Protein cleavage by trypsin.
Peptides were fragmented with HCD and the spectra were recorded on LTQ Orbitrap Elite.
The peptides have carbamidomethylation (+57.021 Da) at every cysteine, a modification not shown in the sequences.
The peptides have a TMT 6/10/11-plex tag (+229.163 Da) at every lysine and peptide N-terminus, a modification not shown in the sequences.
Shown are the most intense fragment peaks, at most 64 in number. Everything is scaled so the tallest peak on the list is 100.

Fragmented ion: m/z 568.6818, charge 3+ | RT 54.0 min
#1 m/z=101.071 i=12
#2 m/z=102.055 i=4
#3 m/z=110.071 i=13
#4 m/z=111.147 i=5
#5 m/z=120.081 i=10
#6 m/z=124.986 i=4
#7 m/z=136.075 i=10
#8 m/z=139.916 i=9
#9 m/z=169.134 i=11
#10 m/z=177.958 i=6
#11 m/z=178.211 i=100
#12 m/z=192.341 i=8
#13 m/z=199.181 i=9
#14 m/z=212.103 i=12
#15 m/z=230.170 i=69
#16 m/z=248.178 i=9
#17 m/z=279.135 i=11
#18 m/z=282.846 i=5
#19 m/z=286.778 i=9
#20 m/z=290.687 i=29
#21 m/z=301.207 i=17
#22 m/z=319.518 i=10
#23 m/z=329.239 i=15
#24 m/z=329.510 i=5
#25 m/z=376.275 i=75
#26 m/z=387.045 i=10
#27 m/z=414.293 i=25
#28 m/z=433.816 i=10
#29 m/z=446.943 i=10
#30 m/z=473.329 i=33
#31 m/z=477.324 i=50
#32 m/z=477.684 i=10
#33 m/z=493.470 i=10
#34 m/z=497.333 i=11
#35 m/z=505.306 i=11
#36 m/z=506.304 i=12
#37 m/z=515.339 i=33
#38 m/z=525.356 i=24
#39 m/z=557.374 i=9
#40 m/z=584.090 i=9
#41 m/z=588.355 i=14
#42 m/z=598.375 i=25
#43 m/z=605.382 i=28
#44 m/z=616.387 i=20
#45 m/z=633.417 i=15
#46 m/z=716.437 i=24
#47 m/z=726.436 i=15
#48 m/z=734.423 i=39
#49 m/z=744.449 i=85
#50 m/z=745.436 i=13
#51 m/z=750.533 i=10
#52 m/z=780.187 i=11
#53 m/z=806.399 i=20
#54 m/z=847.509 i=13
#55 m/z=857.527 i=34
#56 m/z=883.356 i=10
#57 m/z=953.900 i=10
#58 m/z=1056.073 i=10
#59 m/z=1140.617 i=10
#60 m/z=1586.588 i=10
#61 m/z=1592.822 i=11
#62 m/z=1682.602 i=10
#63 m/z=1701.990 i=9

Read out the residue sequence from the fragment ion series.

At charge 3+, a precursor m/z of 568.6818 gives a neutral mass of 1703.024 Da.

y ladder from the C-terminus, baseline water + proton = 19.018:
y1 376.275: +357.257 = K(+229.16)
y2 477.324: +101.049 = T
y3 605.382: +128.058 = Q
y4 734.423: +129.041 = E
y5 847.509: +113.086 = L/I
MH+ minus the last y ion: 856.52 = a stretch that the mass alone does not identify

The b ions, taken from the N-terminus, build up from a proton (1.007):
b1 301.207: +300.200 = A with the terminal +229.16
b2 414.293: +113.086 = L/I
b3 515.339: +101.046 = T
b4 616.387: +101.048 = T
b5 744.449: +128.062 = Q
b6 857.527: +113.078 = L/I

The peptide ALTTQLIEQTK is the match, with a theoretical mass of 1703.023 Da. Note that the steps do not separate L from I.

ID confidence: 99%
Peak identities:
imm. Q	101.071
imm. E	102.055
cleaved tag	230.170
b1	301.207
y1	376.275
b2	414.293
y2	477.324
b3-18	497.333
b3	515.339
y3-17	588.355
b4-18	598.375
y3	605.382
b4	616.387
b5-18	726.436
y4	734.423
b5	744.449
y5	847.509
b6	857.527